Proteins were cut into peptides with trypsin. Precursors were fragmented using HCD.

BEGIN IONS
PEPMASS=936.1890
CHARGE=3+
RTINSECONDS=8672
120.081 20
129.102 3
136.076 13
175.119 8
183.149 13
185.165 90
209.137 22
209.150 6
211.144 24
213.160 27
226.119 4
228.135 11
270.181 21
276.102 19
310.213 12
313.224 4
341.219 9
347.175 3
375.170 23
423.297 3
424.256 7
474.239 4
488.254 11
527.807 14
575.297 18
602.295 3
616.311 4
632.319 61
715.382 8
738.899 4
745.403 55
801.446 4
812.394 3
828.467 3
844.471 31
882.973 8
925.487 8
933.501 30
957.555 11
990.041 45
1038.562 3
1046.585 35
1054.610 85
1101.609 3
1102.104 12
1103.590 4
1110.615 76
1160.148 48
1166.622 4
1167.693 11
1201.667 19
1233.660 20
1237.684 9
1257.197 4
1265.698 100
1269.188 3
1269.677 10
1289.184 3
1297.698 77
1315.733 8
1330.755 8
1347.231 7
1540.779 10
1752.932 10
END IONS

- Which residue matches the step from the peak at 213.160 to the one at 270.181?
  For a gap of 57.021, the match is glycine (G), with residue mass 57.021.

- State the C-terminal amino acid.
  Arginine, i.e. R.

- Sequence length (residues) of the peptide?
  It contains 25 residues.

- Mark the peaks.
  imm. Y 136.076, y1 175.119, int. LP-CO 183.149, a2 185.165, int. LP 211.144, b2 213.160, int. VQ 228.135, b3 270.181, int. GAM[Oxidation] 276.102, int. PLV 310.213, a4 313.224, b4 341.219, int. M[Oxidation]VQ 375.170, int. LPLV 423.297, b5-CH4SO 424.256, b5 488.254, y10++ 527.807, y5 575.297, y6 632.319, b7 715.382, b13++ 738.899, y7 745.403, y14++ 801.446, b8 828.467, y8 844.471, y15++ 882.973, y16++ 933.501, y9 957.555, y17++ 990.041, y18++ 1046.585, y10 1054.610, y19-H2O++ 1101.609, y19-NH3++ 1102.104, y19++ 1110.615, y20++ 1160.148, y11 1167.693, y21-CH4SO++ 1201.667, y21++ 1233.660, y23-CH4SO++ 1265.698, y22++ 1269.188, y23-NH3++ 1289.184, y23++ 1297.698, y12 1330.755, y24++ 1347.231, b15 1752.932

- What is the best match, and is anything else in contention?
  IVGAM[Oxidation]VQIITYRDYLPLVLGPTAMR
Confidence: confident, 99%